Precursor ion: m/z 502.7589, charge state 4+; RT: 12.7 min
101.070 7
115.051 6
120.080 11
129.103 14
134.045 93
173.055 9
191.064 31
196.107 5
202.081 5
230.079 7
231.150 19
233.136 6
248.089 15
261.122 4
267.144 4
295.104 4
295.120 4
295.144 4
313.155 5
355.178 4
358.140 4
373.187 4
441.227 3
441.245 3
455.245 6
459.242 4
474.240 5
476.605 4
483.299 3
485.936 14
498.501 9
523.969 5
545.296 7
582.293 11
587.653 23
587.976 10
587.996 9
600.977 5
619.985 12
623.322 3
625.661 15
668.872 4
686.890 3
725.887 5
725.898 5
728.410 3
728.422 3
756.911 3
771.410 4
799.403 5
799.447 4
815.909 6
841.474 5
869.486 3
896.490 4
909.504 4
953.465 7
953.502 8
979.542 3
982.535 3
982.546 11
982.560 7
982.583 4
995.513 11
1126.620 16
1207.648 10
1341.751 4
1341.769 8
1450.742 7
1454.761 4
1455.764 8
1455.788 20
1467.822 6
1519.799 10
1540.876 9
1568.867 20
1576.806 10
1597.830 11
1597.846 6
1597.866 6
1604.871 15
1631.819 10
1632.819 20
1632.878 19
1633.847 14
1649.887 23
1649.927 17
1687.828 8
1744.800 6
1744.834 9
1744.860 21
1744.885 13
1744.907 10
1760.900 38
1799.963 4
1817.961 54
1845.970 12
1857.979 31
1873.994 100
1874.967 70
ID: NSKFHRVIKDFM(+15.99)IQGGD
Conf.: confident
Chemical formula: C88H138N26O26S; Calculated mass: 2006.9996 Da; Precursor mass error: +3.4 ppm; Protein's organism: Homo sapiens; Measured neutral mass: 2007.006 Da; Residues the ladder does not order: N1-S2, K3-V7, K9-F11
Ions assigned:
134.05  y1
191.06  y2
248.09  y3
202.08  b2
869.49  b7
982.56  b8
686.89  b11 2+
1519.80  b12
1632.88  b13
1760.90  b14
587.65  b14 3+
1817.96  b15
909.50  b15 2+
1874.97  b16
625.66  b16 3+
173.06  y2-H2O
230.08  y3-H2O
358.14  y4-H2O
313.16  b3-NH3
459.24  b4-H2O
1207.65  b10-H2O
1455.79  b12-CH4SO
1568.87  b13-CH4SO
1799.96  b15-H2O
1857.98  b16-NH3
841.47  a7
1604.87  a13
498.50  precursor-NH3 4+
115.05  GG internal
441.25  FHR internal
101.07  Q immonium
120.08  F immonium
588.00  b14 3+ 13C

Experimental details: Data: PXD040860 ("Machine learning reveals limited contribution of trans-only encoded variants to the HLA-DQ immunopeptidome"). Sample: Homo sapiens. The sample: run type: fraction series; strain: IHW09063; material: HLA-homozygous B lymphoblastoid cells; medium: RPMI with 15% fetal bovine serum and sodium pyruvate; extract: HLA-DQ-bound peptides (SPVL3 antibody affinity eluate); fraction: RP-HPLC fraction 21. Digestion: none; peptides measured without protease treatment. Instrument used: TripleTOF 5600.